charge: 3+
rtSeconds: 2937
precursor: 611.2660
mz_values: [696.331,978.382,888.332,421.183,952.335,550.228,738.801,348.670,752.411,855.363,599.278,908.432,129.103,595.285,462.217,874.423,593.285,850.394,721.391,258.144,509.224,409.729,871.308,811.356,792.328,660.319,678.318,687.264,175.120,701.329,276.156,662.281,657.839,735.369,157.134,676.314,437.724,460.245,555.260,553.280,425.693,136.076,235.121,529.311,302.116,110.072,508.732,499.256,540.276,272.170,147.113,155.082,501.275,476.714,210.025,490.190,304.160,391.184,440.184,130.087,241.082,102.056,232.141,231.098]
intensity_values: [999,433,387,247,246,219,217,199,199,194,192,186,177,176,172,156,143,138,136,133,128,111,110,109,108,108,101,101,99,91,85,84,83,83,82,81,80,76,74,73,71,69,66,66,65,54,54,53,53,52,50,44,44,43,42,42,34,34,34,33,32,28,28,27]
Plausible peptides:
1. AIPGM(+15.99)YNEEDPHADEK (very likely)
Mods: oxidation on M5
Chemical formula: C77H114N20O30S
Precursor error: +1.7 ppm
Explained intensity: 38%
Bonds covered: 7 of 15
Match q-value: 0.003
Protein match: Alpha-1,4 glucan phosphorylase (BN1205_094750, A0A125YFU7)
Location: 36-51
Taxon: Toxoplasma gondii
Interpreted peaks:
  147.113 y1
  276.156 y2
  391.184 y3
  462.217 y4
  599.278 y5
  696.331 y6
  348.670 y6²⁺
  811.356 y7
  129.103 y1-H2O
  130.087 y1-NH3
  258.144 y2-H2O
  678.318 y6-H2O
  157.134 a2
  302.116 int. PGM(+15.99)
  421.183 int. DPHA
  550.228 int. PHADE
  102.056 Imm-E
  110.072 Imm-H
  136.076 Imm-Y

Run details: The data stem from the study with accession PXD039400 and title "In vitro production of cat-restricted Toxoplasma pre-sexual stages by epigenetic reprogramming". The study's record names Homo sapiens and Toxoplasma gondii RH. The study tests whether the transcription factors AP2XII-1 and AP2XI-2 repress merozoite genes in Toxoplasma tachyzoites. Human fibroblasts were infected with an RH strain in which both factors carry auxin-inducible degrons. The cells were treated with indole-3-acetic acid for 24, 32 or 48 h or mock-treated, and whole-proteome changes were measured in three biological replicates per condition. Sample details: strain: RH AP2XII-1 mAID / AP2XI-2 mAID; material: infected human foreskin fibroblast cells; genotype: AP2XII-1 and AP2XI-2 conditional double knockdown (auxin-inducible degron); treatment: indole-3-acetic acid (AP2 depletion); time: 48 h; medium: DMEM with 10% fetal bovine serum. Digestion enzyme: trypsin. The mass spectrometer used for acquisition was Q Exactive HF.